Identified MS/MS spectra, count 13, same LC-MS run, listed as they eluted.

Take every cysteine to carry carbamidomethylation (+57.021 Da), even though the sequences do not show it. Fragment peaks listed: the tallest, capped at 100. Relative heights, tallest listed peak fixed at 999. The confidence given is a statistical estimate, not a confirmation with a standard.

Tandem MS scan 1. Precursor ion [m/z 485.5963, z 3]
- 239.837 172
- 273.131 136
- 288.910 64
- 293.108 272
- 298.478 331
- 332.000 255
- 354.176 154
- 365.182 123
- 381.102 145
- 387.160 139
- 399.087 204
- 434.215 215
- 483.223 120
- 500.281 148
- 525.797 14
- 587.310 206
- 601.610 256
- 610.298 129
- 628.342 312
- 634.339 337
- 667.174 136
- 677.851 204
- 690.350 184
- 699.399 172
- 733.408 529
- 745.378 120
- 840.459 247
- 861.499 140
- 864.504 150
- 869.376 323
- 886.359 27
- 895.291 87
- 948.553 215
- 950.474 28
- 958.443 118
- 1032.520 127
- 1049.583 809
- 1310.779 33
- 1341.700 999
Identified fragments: y6 at 634.339, y7 +V at 733.408, y8 +K at 861.499, y9 +S at 948.553, y10 +T at 1049.583, y12 +YE at 1341.700, b8 at 950.474
ID: LYETSKVEGTISK
Posterior probability: 99%

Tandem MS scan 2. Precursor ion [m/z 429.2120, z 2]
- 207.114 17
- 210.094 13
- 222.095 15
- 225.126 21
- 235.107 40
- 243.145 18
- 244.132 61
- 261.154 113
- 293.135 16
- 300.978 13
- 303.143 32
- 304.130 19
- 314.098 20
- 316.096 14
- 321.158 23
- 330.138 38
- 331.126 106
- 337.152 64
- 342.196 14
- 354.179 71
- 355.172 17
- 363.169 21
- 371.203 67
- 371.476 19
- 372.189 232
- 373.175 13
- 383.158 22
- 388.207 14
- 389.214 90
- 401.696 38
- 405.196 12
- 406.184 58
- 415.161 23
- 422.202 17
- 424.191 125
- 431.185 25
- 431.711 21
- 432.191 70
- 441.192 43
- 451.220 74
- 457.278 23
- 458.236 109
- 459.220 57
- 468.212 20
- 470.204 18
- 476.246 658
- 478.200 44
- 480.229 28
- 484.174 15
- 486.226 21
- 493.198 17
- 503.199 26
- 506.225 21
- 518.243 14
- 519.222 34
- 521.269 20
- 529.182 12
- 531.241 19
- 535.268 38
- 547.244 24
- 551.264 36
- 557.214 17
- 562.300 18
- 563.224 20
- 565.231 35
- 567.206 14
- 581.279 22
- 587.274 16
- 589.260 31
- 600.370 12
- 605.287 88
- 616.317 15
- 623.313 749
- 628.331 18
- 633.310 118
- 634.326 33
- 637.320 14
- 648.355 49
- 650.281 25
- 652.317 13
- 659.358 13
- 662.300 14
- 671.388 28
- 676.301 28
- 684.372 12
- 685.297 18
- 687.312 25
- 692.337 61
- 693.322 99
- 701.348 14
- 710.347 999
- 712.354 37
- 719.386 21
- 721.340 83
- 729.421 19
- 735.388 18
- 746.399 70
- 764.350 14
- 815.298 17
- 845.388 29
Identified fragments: y2 +NK at 261.154, y3 +Q at 389.214, y4 +S at 476.246, y5 +F at 623.313, y6 +S at 710.347, b2 +FS at 235.107, y2-H2O at 243.145, y2-NH3 at 244.132, y3-H2O at 371.203, y3-NH3 at 372.189, y4-H2O at 458.236, y4-NH3 at 459.220, y6-H2O at 692.337, y6-NH3 at 693.322, a2 at 207.114, a3 at 354.179, int. SQN at 330.138
ID: FSFSQNK
Posterior probability: 99%

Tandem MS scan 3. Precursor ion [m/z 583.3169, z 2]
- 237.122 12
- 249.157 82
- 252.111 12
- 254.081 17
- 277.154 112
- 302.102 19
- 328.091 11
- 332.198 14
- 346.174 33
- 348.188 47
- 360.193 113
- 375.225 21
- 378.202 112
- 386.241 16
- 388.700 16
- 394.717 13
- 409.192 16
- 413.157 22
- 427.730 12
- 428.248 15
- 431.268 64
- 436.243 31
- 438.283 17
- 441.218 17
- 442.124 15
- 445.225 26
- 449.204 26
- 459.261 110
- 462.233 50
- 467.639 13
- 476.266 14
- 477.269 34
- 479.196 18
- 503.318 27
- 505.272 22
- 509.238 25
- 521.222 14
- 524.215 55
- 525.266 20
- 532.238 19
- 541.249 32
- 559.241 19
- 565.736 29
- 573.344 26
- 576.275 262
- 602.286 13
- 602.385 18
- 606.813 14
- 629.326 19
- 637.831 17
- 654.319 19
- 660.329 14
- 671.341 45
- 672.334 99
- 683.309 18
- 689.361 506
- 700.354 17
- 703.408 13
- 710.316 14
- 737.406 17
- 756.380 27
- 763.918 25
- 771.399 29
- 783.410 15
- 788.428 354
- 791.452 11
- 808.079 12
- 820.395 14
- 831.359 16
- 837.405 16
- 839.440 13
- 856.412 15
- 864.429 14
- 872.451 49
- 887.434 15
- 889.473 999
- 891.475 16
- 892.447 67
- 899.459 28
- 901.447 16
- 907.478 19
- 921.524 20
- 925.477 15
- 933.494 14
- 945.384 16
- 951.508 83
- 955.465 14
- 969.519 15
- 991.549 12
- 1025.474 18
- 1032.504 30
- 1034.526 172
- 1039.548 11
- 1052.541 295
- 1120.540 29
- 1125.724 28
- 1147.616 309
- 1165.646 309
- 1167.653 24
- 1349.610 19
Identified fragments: y3 +SNK at 348.188, y4 +N at 462.233, y5 +N at 576.275, y6 +I at 689.361, y7 +V at 788.428, y7²⁺ at 394.717, y8 +T at 889.473, y9 +Y at 1052.541, b2 +LY at 277.154, b3 +T at 378.202, b4 +V at 477.269, y5-NH3 at 559.241, y6-H2O at 671.341, y6-NH3 at 672.334, y7-NH3 at 771.399, y8-NH3 at 872.451, y9-H2O at 1034.526, b3-H2O at 360.193, b4-H2O at 459.261, a2 at 249.157, int. TVIN at 428.248
ID: LYTVINNSNK
Posterior probability: 99%

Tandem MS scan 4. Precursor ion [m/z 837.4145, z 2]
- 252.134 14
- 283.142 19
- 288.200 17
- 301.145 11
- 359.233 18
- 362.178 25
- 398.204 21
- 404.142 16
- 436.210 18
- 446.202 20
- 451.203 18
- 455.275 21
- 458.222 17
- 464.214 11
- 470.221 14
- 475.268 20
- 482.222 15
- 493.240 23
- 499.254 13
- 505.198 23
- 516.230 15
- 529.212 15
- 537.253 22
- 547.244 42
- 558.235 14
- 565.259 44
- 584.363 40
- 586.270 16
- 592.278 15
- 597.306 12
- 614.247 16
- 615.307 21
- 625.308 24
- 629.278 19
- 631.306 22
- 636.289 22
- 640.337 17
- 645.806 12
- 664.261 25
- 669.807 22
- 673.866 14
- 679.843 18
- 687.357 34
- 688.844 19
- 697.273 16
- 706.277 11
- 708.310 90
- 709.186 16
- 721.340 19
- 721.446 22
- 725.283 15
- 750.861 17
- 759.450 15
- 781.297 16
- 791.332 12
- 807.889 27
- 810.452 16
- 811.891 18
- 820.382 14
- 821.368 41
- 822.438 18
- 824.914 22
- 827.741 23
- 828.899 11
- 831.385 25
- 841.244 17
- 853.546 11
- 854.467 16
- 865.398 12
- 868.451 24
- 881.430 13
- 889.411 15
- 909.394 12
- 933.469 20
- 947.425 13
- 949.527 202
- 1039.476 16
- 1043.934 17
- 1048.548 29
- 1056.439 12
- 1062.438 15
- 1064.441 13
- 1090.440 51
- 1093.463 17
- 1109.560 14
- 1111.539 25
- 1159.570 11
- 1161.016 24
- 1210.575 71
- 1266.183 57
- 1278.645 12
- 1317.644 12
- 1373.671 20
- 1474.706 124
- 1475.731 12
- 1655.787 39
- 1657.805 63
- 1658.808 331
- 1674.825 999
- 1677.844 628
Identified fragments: y6 at 721.446, y8 +PM at 949.527, y8²⁺ at 475.268, y9 +C at 1109.560, y11 +YT at 1373.671, y12 +T at 1474.706, b3 +AQT at 301.145, b4 +Y at 464.214, b5 +T at 565.259, b6 +C at 725.283, b9 +PMH at 1090.440, b3-H2O at 283.142, b4-H2O at 446.202, b5-H2O at 547.244, p-NH3²⁺ at 828.899
ID: AQTYTCPMHPQIVK
Posterior probability: 90%

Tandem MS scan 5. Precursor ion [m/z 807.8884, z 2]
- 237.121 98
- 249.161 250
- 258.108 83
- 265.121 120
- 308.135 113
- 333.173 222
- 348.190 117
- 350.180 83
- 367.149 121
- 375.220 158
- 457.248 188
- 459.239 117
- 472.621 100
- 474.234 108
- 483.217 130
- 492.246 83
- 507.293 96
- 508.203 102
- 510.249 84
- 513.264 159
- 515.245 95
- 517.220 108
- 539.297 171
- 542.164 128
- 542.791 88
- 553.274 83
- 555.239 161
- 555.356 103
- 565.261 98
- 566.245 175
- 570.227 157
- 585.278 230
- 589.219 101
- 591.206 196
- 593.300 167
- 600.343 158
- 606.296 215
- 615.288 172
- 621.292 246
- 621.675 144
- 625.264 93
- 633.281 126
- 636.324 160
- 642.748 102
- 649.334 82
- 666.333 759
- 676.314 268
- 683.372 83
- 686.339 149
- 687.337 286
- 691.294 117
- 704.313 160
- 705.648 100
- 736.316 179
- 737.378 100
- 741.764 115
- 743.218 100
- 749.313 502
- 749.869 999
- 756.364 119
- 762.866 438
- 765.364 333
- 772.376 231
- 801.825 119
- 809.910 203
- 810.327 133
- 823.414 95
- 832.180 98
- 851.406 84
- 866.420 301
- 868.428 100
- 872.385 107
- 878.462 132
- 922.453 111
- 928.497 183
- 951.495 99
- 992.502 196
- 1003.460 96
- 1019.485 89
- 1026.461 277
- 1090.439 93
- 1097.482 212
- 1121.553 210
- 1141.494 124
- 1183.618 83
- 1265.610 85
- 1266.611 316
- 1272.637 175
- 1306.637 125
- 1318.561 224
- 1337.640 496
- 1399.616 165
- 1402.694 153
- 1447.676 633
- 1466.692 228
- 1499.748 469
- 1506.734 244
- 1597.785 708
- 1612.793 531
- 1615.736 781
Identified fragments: y3 +LDK at 375.220, y5 +QY at 666.333, y6 +A at 737.378, y7 +E at 866.420, b2 +TY at 265.121, a2 at 237.121
ID: TYEQNIEAQYLDK
Posterior probability: 90%

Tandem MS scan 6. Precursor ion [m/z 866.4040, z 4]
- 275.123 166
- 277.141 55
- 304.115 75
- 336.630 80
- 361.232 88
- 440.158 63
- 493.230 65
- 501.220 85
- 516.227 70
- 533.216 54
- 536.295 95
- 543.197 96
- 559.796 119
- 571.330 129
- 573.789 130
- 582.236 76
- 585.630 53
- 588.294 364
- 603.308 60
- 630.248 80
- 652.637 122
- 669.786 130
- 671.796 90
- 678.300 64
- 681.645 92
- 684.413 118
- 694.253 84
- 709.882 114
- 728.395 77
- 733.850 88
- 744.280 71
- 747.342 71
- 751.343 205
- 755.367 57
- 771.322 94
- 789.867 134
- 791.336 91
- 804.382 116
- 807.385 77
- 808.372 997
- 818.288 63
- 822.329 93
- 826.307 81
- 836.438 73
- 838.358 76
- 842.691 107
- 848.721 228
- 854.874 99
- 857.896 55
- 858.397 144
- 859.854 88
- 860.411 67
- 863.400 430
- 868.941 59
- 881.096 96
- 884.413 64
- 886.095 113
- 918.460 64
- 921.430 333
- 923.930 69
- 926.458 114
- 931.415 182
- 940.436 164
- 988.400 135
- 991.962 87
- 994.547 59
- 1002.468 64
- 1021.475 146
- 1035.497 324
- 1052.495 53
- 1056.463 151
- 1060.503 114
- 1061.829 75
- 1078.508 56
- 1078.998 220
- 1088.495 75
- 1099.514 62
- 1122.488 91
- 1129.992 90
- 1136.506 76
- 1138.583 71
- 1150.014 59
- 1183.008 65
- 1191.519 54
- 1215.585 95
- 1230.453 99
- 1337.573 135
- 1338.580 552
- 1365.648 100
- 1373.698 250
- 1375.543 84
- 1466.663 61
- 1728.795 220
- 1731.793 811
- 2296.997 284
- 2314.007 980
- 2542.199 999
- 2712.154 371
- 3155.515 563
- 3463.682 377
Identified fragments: y5 at 588.294, y6 +Y at 751.343, y7 +G at 808.372, y9 +NI at 1035.497, y11²⁺ +GL at 603.308, b2 +HH at 275.123, b8 at 804.382, b11²⁺ +KDV at 573.789, b13 +NL at 1373.698, b16 +NDE at 1731.793, b18²⁺ +FY at 1021.475, b19²⁺ +D at 1078.998, b23 at 2542.199, b27²⁺ at 1466.663, y7-NH3 at 791.336, y20-H2O²⁺ at 1150.014, b16-NH3²⁺ at 857.896, b17-NH3²⁺ at 931.415, b21-H2O at 2296.997
ID: HHSSQGGIKDVNLNDEFYDTGLNIGYGQNNR
Posterior probability: 90%

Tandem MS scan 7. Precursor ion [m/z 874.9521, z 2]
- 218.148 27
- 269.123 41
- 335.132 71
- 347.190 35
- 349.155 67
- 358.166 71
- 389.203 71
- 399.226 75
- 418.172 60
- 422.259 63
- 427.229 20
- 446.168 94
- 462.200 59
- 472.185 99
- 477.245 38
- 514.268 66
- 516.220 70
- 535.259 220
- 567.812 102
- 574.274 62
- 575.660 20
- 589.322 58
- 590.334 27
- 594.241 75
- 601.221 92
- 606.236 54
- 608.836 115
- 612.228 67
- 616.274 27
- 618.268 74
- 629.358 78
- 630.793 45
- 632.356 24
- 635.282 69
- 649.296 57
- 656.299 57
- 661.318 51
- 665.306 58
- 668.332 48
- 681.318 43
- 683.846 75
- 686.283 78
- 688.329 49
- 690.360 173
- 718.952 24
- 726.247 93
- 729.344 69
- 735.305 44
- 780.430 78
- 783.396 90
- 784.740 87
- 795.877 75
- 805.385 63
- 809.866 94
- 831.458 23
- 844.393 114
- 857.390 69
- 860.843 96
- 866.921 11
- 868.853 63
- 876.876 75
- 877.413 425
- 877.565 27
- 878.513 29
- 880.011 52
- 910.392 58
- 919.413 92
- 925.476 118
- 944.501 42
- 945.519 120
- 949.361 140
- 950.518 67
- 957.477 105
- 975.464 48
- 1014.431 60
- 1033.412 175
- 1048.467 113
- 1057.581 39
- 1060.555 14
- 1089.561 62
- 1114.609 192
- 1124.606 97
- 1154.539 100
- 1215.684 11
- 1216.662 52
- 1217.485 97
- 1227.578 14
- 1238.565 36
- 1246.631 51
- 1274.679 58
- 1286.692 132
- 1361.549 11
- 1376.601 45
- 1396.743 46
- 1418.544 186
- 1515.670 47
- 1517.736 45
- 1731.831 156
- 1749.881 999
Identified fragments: y2 +AK at 218.148, y3 +E at 347.190, y5 +IE at 589.322, y8 +NQI at 944.501, y9 +I at 1057.581, y10 +G at 1114.609, y12 +AT at 1286.692, b3 +QGY at 349.155, b6 +NAT at 635.282, b8 +GI at 805.385, b9 +N at 919.413, b4-NH3 at 446.168, b5-H2O at 516.220
ID: QGYNATGINQIIEEAK
Posterior probability: 90%

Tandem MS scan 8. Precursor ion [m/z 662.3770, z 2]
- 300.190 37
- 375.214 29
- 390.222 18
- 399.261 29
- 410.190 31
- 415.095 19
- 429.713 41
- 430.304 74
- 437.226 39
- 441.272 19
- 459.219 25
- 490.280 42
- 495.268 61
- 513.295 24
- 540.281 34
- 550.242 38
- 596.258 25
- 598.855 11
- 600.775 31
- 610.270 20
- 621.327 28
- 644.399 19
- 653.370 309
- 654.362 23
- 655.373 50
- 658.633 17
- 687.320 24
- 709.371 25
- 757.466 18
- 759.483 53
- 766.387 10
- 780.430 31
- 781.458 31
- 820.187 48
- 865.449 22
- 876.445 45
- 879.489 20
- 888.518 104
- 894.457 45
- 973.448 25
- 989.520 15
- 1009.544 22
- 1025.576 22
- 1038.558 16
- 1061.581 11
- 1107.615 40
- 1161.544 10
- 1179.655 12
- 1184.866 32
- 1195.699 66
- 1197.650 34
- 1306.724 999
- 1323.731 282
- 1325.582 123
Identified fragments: y4 at 430.304, y6 +VD at 644.399, y8 +ML at 888.518, y9 +H at 1025.576, y9²⁺ at 513.295, y11 +GI at 1195.699, b7²⁺ at 390.222, b8 +D at 894.457, y3-NH3 at 300.190, b5-NH3 at 550.242, b8-H2O at 876.445, b9-H2O at 989.520, b9-H2O²⁺ at 495.268, p-H2O²⁺ at 653.370, int. LVDI at 441.272
ID: QGIHMLVDIVAK
Posterior probability: 99%

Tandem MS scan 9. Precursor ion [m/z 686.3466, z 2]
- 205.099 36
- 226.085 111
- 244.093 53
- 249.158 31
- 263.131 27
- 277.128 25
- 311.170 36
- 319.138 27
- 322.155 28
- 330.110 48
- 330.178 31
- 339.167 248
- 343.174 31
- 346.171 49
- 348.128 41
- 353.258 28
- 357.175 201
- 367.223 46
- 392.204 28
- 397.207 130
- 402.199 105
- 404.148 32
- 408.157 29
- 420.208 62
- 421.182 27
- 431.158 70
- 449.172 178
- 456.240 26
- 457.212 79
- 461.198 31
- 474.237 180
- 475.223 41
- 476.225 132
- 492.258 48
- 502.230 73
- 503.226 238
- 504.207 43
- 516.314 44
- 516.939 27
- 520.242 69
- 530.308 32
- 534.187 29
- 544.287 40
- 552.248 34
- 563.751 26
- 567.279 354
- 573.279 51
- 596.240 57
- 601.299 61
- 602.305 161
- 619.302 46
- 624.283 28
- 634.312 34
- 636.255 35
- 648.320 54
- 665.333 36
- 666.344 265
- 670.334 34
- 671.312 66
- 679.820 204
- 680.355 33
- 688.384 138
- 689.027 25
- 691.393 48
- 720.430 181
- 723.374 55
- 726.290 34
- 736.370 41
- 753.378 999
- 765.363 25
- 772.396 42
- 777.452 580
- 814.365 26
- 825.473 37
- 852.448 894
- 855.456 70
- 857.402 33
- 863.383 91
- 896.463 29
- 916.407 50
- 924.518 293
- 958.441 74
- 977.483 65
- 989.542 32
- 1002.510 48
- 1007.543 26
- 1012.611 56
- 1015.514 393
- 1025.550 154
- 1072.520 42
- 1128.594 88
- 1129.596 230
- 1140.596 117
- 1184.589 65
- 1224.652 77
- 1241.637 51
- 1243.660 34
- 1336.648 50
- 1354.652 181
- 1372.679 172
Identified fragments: y4 at 420.208, y5 +F at 567.279, y6 +V at 666.344, y7 +S at 753.378, y8 +V at 852.448, y9 +Y at 1015.514, y10 +L at 1128.594, b2 +EN at 244.093, b3 +L at 357.175, b4 +Y at 520.242, b5 +V at 619.302, y4-H2O at 402.199, b2-H2O at 226.085, b3-H2O at 339.167, b4-H2O at 502.230, b5-H2O at 601.299
ID: ENLYVSVFEGSK
Posterior probability: 99%
Probable second peptide in the scan: MTDTFGPIIYSK/2 at m/z 686.84, with y3 at 397.207, b4 at 449.172, b5 at 596.240, y6 at 720.430, y7 at 777.452, y8 at 924.518, y10 at 1140.596, y11 at 1241.637

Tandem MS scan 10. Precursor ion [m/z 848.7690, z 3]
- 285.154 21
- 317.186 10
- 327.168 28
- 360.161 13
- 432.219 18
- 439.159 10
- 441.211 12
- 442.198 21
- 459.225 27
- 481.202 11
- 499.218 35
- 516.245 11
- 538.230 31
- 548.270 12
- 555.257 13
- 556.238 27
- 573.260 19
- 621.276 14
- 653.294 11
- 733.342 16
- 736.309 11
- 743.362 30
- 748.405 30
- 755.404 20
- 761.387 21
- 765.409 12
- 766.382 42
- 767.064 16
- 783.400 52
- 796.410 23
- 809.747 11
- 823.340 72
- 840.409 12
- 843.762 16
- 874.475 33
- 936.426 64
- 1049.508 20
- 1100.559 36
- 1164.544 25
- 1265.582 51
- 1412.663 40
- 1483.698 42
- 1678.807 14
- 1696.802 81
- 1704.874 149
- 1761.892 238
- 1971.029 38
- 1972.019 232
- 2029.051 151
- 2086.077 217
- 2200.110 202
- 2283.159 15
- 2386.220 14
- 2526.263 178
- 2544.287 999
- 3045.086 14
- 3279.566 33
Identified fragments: y15 at 1704.874, y16 +G at 1761.892, y18 +PI at 1972.019, y19 +G at 2029.051, y20 +G at 2086.077, y21 +N at 2200.110, y21²⁺ at 1100.559, y22³⁺ +V at 767.064, y23 +S at 2386.220, b5 at 459.225, b6 +G at 516.245, b7 +G at 573.260, b9 +PI at 783.400, b10 +G at 840.409, b4-H2O at 327.168, b5-H2O at 441.211, b5-NH3 at 442.198, b6-NH3 at 499.218, b7-H2O at 555.257, b7-NH3 at 556.238, b8-NH3 at 653.294, b9-NH3 at 766.382, b18-H2O at 1696.802, a9 at 755.404, p at 2544.287
ID: TGSVNGGPIGPGEELYEGVRPGVFR
Posterior probability: 90%
Probable second peptide in the scan: NVAFTDILSDGSSENK/2 at m/z 848.90, with b3 at 285.154, y7 at 736.309, b7 at 761.387, y8 at 823.340, y9 at 936.426, y10 at 1049.508, y11 at 1164.544, y12 at 1265.582, y13 at 1412.663, y14 at 1483.698

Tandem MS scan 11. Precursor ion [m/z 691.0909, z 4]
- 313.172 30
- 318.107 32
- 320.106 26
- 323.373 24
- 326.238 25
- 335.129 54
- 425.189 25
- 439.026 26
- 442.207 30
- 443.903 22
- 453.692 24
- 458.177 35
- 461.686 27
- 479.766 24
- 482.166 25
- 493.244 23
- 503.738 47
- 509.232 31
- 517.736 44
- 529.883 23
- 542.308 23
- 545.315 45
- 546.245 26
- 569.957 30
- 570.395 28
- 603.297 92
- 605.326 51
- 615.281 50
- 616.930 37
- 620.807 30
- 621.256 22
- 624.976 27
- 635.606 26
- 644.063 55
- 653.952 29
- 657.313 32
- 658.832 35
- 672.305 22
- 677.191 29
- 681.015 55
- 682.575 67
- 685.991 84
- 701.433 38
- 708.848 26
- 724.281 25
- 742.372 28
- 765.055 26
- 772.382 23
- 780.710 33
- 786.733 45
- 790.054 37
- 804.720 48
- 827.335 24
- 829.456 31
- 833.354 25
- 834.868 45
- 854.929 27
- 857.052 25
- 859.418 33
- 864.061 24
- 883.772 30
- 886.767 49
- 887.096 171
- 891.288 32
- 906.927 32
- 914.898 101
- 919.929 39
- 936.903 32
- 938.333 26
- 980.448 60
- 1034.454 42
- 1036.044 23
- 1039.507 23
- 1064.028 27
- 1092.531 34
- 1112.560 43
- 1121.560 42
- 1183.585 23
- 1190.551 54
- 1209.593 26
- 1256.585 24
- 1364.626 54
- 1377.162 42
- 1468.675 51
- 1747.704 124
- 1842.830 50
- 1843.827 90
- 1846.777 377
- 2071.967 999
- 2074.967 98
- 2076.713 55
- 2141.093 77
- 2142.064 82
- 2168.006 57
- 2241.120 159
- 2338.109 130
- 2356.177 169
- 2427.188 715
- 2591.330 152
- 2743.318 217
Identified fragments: y6 at 829.456, y7²⁺ +E at 479.766, y12²⁺ at 772.382, y17 at 2141.093, y18²⁺ +T at 1121.560, y19 +N at 2356.177, y20 +A at 2427.188, b3 +NGY at 335.129, b6 +ANT at 621.256, y18-H2O²⁺ at 1112.560, y19-H2O at 2338.109, b3-NH3 at 318.107, b18-NH3 at 2071.967
ID: NGYANTASYLYKQAEEEREHFLK
Posterior probability: 90%

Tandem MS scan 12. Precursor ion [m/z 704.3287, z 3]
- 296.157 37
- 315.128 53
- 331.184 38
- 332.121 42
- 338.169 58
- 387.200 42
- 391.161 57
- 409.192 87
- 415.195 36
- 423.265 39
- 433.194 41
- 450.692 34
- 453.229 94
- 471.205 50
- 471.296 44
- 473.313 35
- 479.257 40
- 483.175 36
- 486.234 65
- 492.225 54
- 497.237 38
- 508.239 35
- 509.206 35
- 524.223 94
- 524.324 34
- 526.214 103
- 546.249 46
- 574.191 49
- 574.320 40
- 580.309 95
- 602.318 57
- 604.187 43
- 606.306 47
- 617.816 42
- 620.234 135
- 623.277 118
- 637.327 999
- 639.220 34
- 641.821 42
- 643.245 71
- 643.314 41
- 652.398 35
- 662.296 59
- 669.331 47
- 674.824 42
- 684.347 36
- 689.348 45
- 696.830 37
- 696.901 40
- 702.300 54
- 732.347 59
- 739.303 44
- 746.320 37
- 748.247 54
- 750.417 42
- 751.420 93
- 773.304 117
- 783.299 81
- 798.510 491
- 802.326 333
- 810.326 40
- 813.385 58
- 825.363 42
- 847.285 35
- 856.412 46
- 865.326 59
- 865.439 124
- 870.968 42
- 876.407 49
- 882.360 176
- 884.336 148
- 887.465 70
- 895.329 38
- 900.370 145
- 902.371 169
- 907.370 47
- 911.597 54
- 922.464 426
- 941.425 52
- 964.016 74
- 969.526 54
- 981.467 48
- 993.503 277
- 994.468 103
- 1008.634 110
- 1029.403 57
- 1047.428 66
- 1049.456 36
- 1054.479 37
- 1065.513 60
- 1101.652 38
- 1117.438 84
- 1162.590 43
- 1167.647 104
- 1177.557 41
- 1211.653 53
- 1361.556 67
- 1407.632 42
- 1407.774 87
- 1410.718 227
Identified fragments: y4 at 580.309, y5 +G at 637.327, y6 +I at 750.417, y7 +D at 865.439, y8 +G at 922.464, y9 +A at 993.503, y11²⁺ +FA at 606.306, b8 at 900.370, b9 +F at 1047.428, b13 at 1361.556, y8-NH3²⁺ at 453.229, b6-H2O at 620.234, b7-H2O at 783.299, b8-H2O at 882.360, int. AAGD at 315.128
ID: YNDSGTYVFAAGDIGIEYR
Posterior probability: 90%

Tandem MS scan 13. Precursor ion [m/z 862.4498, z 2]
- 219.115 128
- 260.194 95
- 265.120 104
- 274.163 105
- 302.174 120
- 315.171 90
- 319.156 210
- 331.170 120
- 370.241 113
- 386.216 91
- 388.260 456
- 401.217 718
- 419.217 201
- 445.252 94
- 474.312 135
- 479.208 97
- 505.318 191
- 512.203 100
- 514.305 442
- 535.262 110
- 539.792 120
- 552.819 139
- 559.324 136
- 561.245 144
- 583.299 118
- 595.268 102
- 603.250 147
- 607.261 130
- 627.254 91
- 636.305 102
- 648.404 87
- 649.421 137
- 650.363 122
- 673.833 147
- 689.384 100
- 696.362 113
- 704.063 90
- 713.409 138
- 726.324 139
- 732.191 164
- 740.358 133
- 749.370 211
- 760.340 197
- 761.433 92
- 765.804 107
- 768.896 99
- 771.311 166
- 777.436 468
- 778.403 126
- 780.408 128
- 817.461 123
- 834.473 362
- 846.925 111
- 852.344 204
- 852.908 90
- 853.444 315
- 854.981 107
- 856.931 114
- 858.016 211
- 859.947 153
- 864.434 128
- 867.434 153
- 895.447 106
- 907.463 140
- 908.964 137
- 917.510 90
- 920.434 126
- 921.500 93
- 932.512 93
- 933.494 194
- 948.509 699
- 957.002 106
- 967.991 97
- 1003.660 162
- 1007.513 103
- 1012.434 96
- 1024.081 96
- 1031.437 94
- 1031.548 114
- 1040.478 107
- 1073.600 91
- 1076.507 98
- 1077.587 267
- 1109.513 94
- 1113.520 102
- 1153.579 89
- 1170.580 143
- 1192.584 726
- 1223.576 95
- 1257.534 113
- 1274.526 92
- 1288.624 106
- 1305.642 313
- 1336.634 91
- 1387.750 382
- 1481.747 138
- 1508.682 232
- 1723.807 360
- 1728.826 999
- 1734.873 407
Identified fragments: y2 +LK at 260.194, y3 +Q at 388.260, y5 +FI at 648.404, y6 +E at 777.436, y7 +G at 834.473, y8 +N at 948.509, y10 +DE at 1192.584, b10 at 1076.507, b11 +F at 1223.576, b12 +I at 1336.634, y3-H2O at 370.241, y7-NH3 at 817.461, y11-NH3 at 1288.624, y13-NH3²⁺ at 768.896, b4-H2O at 401.217, b5-H2O at 514.305, p-H2O²⁺ at 853.444
ID: GIFTIDENGEFIQLK
Posterior probability: 99%

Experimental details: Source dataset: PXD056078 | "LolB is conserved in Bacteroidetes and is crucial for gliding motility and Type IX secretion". The sample is from Flavobacterium johnsoniae. Proteolysis was carried out with trypsin. Spectrometer: timsTOF Pro.